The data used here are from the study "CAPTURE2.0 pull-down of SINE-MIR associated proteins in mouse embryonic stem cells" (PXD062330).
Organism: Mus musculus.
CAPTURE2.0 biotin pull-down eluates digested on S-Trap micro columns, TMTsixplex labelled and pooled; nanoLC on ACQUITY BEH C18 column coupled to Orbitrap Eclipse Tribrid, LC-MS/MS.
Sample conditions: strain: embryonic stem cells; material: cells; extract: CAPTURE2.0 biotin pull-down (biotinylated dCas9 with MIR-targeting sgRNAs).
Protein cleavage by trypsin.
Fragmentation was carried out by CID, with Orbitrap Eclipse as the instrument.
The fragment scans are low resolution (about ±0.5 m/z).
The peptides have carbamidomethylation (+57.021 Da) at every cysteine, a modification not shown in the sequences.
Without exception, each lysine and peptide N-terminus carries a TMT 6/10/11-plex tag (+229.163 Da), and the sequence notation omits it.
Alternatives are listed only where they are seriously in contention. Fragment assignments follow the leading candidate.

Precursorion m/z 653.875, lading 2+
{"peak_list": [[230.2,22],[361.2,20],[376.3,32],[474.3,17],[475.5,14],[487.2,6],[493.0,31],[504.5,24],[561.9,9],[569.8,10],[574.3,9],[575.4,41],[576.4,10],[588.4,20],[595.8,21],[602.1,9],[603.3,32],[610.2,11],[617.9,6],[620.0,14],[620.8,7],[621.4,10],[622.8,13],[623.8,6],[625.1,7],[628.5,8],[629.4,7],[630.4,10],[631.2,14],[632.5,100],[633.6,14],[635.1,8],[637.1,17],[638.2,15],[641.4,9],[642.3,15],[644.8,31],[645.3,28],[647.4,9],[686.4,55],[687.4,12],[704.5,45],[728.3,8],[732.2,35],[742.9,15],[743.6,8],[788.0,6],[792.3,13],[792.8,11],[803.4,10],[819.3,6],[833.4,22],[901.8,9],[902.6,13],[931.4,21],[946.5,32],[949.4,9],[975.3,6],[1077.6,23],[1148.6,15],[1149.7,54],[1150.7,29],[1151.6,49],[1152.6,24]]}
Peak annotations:
y1 +K 376.3
y3 +AQ 575.4
y4 +E 704.5
y5 +E 833.4
y6 +L 946.5
b1 +M 361.2
b2 +L 474.3
b3 +E 603.3
b4 +E 732.2
b5 +A 803.4
b6 +Q 931.4
y2-NH3 487.2
precursor-H2O²⁺ 644.8
y3 M+1 576.4
Candidate: MLEEAQK
Confidence: almost certain, 99%
Mods: only the fixed ones
Calculated mass: 1305.7368 Da
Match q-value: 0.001
Source protein: Lymphocyte-specific helicase (Hells, Q60848)
Taxon: Mus musculus
Measured neutral mass: 1305.735 Da
Order taken from the database: none